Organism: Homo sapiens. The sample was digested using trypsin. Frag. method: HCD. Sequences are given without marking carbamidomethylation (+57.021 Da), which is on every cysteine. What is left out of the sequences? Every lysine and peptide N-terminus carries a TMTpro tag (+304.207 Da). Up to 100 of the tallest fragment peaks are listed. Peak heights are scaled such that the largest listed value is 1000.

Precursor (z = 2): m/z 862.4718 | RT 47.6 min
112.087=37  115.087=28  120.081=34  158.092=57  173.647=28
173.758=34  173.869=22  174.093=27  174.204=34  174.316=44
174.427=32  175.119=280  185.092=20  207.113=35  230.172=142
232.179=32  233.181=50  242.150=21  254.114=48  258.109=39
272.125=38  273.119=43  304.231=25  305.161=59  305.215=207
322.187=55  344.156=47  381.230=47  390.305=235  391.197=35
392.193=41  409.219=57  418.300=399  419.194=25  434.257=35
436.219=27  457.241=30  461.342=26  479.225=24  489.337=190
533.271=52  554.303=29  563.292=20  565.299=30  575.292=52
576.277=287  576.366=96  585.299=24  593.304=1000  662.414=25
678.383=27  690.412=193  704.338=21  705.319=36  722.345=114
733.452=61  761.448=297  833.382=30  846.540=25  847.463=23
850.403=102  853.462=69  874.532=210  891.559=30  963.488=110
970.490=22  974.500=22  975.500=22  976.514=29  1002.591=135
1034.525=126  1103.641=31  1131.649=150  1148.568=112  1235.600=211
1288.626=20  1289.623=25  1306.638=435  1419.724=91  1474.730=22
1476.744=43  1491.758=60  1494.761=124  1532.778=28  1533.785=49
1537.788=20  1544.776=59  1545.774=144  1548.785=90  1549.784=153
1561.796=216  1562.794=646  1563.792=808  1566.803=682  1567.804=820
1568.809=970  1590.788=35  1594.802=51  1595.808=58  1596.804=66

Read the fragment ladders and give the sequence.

Precursor: m/z 862.4718; charge: 2+; neutral mass: 1722.929 Da.

From the C-terminus, the y series, with water plus one proton (19.018) as its origin:
y1 175.119: +156.101 = R
y2 322.187: +147.068 = F
y3 409.219: +87.032 = S
y5 593.304: +184.085 = a gap consistent with P + S
y6 722.345: +129.041 = E
y7 850.403: +128.058 = Q
y8 963.488: +113.085 = L/I
y9 1034.525: +71.037 = A
y10 1148.568: +114.043 = N
y11 1235.600: +87.032 = S
y12 1306.638: +71.038 = A
Step from the final y ion to the whole peptide (MH+): 417.30 = L/I with the terminal +304.21

b series, N-terminal residue first, counted from a proton (1.007):
b1 418.300: +417.293 = L/I with the terminal +304.21
b2 489.337: +71.037 = A
b3 576.366: +87.029 = S
b4 690.412: +114.046 = N
b5 761.448: +71.036 = A
b6 874.532: +113.084 = L/I
b7 1002.591: +128.059 = Q

The steps fix LASNALQE[184.085 Da]SFR, where a mass stands for residues that they leave open. Read L as L or I.

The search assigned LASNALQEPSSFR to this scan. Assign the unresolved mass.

Gap 184.085 -> PS (184.085)
The peptide's calculated mass is 1722.923 Da.

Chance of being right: 99%
Matched peaks: 112.09 is imm R-NH3; 120.08 is imm F; 158.09 is y(1)-NH3; 175.12 is y(1); 185.09 is internal PS; 242.15 is internal LQ; 254.11 is internal PSS-H2O; 258.11 is internal QE; 272.13 is internal PSS; 273.12 is internal ASN; 305.16 is y(2)-NH3; 305.22 is whole tag; 322.19 is y(2); 344.16 is internal ASNA; 390.31 is a(1); 392.19 is y(3)-NH3; 409.22 is y(3); 418.30 is b(1); 419.19 is internal PSSF; 461.34 is a(2); 479.23 is y(4)-NH3; 489.34 is b(2); 575.29 is y(5)-H2O; 576.28 is y(5)-NH3; 576.37 is b(3); 593.30 is y(5); 662.41 is a(4); 690.41 is b(4); 704.34 is y(6)-H2O; 705.32 is y(6)-NH3; 722.35 is y(6); 733.45 is a(5); 761.45 is b(5); 833.38 is y(7)-NH3; 846.54 is a(6); 850.40 is y(7); 853.46 is precursor-H2O^2; 874.53 is b(6); 963.49 is y(8); 1002.59 is b(7); 1034.53 is y(9); 1148.57 is y(10); 1235.60 is y(11); 1288.63 is y(12)-H2O; 1289.62 is y(12)-NH3; 1306.64 is y(12); 1532.78 is b(12)-NH3; 1533.79 is b(12)-NH3 13C